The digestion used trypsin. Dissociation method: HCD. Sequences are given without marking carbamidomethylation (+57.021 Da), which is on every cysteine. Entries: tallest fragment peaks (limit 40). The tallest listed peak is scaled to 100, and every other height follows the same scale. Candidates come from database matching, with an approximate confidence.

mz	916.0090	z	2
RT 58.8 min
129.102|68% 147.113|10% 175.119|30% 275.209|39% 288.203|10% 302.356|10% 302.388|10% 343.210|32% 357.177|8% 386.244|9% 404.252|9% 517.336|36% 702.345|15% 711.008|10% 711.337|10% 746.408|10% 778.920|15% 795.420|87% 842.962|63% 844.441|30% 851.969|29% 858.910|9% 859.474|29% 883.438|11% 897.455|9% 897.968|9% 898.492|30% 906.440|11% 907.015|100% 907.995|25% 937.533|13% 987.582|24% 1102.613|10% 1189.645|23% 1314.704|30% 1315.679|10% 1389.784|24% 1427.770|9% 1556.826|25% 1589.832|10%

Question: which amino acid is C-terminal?
Residue: lysine (K).

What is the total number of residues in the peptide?
16 residues.

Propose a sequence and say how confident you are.
LKAESLSDKLNDLEKK - confident, 98%

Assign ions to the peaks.
907.015 precursor-H2O++ | 795.420 y14++ | 129.102 y1-H2O | 842.962 b15++ | 275.209 y2 | 517.336 y4 | 1314.704 b12 | 844.441 b8 | 859.474 y7 | 1556.826 b14 | 1389.784 y12 | 987.582 y8 | 1189.645 y10 | 778.920 b14++ | 147.113 y1 | 746.408 y6 | 1102.613 y9 | 1589.832 y14 | 1427.770 b13 | 386.244 y3-H2O | 404.252 y3

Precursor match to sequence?
The theoretical value, m/z 916.0122, yields a relative error of -3.5 ppm.

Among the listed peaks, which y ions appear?
y1, y2, y3, y4, y6, y7, y8, y9, y10, y12 and y14.